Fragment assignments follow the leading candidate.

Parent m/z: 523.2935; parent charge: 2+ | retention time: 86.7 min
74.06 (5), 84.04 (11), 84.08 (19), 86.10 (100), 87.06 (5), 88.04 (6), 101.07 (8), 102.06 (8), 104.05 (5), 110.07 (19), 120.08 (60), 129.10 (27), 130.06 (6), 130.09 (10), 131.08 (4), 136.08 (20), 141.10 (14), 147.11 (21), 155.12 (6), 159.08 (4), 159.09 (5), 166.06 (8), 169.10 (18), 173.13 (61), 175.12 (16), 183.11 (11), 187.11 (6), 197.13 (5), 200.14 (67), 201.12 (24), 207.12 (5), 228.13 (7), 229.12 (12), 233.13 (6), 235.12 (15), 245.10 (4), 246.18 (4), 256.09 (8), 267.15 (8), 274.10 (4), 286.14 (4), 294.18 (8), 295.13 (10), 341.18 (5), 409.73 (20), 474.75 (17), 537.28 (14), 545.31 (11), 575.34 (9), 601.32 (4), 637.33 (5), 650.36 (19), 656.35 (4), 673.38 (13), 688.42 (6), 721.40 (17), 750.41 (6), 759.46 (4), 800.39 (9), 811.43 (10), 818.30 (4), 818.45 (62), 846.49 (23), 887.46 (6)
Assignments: immonium Q-NH3 = 84.04, immonium L/I = 86.10, a1 = 87.06, immonium Q = 101.07, immonium F = 120.08, internal PA-CO = 141.10, internal PA = 169.10, y1 = 175.12, a2 = 200.14, b2 = 228.13, y7^2+ = 409.73, y4 = 537.28, y5 = 650.36, y6 = 721.40, y7 = 818.45
Assignment: NIPAISQFR, 98%
Mods: none
Theoretical neutral mass: 1044.5716 Da
Share of listed intensity explained: 47%
Cleavages seen: 5 of 8
Probable co-eluting peptide: SISAISLEVK [z=2] - y1 = 147.11, b2 = 201.12, y2 = 246.18, y5 = 575.34, y6 = 688.42, y7 = 759.46, y8 = 846.49

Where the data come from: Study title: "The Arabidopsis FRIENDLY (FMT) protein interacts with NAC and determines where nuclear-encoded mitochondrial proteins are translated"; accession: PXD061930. The origin of the sample is Arabidopsis thaliana. Sample details: material: seedlings; time: 8 days growth, 6 h biotin labelling; medium: liquid medium; extract: streptavidin-purified biotinylated proteins, on-bead trypsin digest. The proteins were cleaved with trypsin. Analysis was carried out on Q Exactive Plus.